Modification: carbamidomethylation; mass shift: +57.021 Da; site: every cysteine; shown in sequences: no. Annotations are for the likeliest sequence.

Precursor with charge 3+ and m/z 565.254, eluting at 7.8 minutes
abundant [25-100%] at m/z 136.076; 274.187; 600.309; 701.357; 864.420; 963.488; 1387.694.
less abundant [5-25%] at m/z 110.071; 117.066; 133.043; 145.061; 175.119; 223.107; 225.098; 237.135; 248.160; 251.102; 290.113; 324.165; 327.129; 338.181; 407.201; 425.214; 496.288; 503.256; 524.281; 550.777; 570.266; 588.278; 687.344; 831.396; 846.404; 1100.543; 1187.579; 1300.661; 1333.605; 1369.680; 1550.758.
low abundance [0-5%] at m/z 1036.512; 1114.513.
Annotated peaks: [(248.160, "y2"), (1036.512, "y8"), (1333.605, "y10"), (133.043, "a1"), (110.071, "immonium H")]
Sequence: CTVCHTEICWVTK, good, 90%
Molecular formula: C71H112N20O22S3 | Calculated monoisotopic mass: 1692.7422 Da | Share of listed intensity explained: 5% | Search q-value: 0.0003 | Order not shown by the fragments: C1-V3, C4-H5, T6-V11, T12-K13

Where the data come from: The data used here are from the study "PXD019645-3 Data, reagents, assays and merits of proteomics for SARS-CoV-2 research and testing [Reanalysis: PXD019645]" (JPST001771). The sample: material: cells. Digestion protease: trypsin. Instrument | Orbitrap Fusion Lumos.